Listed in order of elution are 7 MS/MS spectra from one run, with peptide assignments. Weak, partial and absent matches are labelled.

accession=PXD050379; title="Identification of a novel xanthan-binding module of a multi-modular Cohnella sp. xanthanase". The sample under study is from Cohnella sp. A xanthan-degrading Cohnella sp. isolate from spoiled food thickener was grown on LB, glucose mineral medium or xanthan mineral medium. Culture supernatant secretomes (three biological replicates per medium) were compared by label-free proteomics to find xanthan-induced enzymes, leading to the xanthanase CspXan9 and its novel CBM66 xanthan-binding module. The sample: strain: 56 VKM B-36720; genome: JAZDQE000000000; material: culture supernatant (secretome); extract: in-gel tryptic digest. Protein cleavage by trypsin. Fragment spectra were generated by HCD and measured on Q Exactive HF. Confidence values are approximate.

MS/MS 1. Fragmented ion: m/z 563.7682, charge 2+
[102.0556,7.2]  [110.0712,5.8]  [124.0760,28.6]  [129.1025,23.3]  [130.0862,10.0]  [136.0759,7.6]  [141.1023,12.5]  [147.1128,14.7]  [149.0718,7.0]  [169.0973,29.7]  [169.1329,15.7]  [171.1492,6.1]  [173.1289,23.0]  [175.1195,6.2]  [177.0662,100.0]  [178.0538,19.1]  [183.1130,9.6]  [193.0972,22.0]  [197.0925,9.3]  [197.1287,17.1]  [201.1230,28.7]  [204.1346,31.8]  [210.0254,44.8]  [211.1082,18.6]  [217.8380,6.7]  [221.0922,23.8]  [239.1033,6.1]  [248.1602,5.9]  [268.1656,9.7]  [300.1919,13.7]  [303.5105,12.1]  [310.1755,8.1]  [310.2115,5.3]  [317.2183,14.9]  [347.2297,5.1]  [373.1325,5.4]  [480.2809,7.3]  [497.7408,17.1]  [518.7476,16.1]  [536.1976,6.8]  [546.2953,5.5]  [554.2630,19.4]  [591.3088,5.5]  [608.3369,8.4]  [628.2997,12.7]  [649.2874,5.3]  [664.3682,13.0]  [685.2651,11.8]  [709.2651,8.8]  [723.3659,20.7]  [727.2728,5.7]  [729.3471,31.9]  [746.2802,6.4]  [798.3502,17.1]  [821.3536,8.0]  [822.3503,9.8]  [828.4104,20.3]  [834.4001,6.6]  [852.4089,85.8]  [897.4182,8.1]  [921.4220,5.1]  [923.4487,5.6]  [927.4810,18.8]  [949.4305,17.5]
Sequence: unassigned

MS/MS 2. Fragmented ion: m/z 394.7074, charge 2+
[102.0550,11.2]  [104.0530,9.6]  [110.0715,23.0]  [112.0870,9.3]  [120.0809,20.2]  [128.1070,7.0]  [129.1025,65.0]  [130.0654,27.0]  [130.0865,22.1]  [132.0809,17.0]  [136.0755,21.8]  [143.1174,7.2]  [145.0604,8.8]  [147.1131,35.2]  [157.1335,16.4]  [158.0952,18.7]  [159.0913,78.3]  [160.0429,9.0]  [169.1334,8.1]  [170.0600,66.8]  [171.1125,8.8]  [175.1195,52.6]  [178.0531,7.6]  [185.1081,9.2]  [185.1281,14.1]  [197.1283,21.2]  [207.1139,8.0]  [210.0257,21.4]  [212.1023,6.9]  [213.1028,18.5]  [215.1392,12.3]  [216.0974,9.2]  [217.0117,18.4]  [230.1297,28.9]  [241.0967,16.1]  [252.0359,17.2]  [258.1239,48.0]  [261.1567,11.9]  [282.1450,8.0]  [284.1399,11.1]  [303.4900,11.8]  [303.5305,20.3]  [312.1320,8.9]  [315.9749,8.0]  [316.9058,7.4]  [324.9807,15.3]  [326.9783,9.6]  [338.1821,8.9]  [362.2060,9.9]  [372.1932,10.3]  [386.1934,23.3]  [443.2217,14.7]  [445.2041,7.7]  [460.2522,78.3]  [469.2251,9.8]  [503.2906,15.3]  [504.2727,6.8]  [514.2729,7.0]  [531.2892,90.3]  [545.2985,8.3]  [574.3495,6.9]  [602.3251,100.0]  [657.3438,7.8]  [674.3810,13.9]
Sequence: WAAPSTR
ID confidence: fair, 70%
Other contenders: none
Peak assignments:
- imm(R-NH3), 112.0870
- y1-NH3, 158.0952
- imm(W), 159.0913
- y1, 175.1195
- a2, 230.1297
- b2, 258.1239
- p-NH3^2, 386.1934
- y4-NH3, 443.2217
- y4, 460.2522
- y5, 531.2892
- y6, 602.3251

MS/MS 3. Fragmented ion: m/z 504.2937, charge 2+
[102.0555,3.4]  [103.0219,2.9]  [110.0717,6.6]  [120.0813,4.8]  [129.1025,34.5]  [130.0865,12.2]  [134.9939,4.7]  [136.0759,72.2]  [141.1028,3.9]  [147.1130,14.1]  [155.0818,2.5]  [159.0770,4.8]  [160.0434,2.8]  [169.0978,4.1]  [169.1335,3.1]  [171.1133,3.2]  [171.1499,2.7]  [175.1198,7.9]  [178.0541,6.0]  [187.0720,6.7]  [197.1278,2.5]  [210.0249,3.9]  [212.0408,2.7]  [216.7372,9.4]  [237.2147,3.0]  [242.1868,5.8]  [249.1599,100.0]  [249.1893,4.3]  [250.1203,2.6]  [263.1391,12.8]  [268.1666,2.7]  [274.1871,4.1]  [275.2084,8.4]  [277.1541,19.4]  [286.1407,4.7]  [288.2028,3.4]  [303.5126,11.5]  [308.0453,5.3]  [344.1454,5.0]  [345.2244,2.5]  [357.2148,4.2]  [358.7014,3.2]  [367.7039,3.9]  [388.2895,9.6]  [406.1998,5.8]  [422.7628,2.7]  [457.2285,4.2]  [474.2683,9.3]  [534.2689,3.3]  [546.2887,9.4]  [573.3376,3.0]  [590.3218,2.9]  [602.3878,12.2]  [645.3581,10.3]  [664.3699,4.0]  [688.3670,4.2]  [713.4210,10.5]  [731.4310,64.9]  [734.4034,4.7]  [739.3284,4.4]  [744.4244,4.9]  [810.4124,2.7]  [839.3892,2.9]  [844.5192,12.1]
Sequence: YIEVDLKK
ID confidence: good, 85%
Other contenders: none
Peak assignments:
- imm(E), 102.0555
- y1-H2O, 129.1025
- y1-NH3, 130.0865
- imm(Y), 136.0759
- y1, 147.1130
- internal-LK, 242.1868
- a2, 249.1599
- y2, 275.2084
- b2, 277.1541
- internal-EVD, 344.1454
- y6-H2O^2, 357.2148
- y3, 388.2895
- b3, 406.1998
- y7^2, 422.7628
- internal-IEVD, 457.2285
- y5, 602.3878
- y6-H2O, 713.4210
- y6, 731.4310
- y7, 844.5192

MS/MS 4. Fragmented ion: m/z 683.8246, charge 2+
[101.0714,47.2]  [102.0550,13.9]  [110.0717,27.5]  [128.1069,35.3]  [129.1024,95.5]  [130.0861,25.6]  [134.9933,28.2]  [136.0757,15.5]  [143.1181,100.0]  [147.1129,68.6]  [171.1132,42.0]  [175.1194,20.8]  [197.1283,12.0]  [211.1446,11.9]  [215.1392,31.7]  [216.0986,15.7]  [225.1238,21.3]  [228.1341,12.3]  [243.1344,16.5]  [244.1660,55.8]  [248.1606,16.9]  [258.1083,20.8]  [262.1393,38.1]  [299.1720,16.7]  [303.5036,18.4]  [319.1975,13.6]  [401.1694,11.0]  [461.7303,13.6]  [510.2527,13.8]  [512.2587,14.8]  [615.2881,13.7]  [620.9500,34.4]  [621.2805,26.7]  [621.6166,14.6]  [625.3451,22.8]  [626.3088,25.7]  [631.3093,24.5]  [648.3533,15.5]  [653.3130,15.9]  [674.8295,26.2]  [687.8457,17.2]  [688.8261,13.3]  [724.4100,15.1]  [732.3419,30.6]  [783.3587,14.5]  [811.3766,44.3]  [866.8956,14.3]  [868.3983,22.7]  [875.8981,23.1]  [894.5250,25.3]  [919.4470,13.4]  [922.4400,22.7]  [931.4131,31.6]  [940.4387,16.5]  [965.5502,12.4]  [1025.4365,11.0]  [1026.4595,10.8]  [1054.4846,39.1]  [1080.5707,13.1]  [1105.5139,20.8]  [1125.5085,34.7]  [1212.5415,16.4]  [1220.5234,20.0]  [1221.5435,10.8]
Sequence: DRFWGSGLGEDK
ID confidence: tentative, 60%
Other contenders: none
Peak assignments:
- imm(E), 102.0550
- y1-H2O, 129.1024
- y1-NH3, 130.0861
- y1, 147.1129
- y2, 262.1393
- y11^2, 626.3088
- p-H2O^2, 674.8295
- b8, 919.4470
- y9-NH3, 931.4131
- b10, 1105.5139
- b11, 1220.5234

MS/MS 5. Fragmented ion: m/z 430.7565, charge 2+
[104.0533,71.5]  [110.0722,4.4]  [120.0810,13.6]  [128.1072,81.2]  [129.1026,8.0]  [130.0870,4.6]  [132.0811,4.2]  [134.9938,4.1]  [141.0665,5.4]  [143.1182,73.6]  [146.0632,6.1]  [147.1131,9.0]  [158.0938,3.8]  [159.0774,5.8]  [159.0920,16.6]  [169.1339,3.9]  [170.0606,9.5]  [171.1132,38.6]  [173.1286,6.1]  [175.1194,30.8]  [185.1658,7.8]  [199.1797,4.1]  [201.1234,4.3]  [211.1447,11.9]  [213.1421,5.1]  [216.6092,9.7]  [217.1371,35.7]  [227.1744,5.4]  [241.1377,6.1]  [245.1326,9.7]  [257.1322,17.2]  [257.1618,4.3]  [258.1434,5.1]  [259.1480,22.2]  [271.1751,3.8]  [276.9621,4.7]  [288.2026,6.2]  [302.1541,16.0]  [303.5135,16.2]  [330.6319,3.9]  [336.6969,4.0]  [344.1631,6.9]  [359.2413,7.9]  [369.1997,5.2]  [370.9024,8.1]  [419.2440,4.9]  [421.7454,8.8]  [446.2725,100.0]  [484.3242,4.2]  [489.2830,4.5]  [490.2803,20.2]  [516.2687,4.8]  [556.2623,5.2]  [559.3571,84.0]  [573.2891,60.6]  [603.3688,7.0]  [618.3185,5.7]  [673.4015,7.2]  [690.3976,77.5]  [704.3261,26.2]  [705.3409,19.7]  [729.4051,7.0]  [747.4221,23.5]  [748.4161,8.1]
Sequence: LGSLAMLR
ID confidence: firm, 98%
Other contenders: none
Peak assignments:
- imm(M), 104.0533
- a2, 143.1182
- y1-NH3, 158.0938
- b2, 171.1132
- y1, 175.1194
- b3, 258.1434
- y2-NH3, 271.1751
- y2, 288.2026
- y6-H2O^2, 336.6969
- y3, 419.2440
- p-H2O^2, 421.7454
- y4, 490.2803
- y5, 603.3688
- y6, 690.3976
- y7-H2O, 729.4051
- y7, 747.4221
Further peaks fit a co-eluting peptide: GLMISAIR (2+, m/z 430.75): b3 302.1541, y3 359.2413, y4 446.2725, y5 559.3571

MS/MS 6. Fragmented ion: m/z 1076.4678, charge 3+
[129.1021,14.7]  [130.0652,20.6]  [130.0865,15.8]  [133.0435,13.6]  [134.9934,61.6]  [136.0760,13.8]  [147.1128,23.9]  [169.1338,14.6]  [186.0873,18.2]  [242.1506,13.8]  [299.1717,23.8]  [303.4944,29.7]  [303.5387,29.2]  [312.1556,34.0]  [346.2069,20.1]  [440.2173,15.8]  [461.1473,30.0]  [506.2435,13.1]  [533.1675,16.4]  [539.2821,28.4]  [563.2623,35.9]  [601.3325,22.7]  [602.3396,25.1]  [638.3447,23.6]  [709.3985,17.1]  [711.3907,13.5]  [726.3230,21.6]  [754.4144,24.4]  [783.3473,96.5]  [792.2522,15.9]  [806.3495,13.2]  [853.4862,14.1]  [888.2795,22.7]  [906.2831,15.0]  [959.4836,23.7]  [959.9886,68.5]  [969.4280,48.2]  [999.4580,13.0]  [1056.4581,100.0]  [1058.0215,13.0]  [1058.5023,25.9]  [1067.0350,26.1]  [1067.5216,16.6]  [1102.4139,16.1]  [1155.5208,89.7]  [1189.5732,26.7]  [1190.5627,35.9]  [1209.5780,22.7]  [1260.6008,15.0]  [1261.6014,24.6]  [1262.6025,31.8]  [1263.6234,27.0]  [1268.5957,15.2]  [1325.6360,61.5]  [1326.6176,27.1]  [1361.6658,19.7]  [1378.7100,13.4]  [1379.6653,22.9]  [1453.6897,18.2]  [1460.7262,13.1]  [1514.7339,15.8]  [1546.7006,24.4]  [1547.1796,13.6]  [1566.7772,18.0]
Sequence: unknown

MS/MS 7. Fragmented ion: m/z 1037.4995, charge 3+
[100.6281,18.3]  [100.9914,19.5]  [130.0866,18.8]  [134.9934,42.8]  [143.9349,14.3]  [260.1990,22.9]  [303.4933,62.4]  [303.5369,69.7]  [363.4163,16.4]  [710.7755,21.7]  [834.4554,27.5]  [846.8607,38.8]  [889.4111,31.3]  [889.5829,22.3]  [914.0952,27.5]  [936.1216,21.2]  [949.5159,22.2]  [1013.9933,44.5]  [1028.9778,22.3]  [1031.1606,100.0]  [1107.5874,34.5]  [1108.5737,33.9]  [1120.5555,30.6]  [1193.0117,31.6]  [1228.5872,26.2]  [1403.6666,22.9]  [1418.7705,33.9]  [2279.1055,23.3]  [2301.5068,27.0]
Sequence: unassigned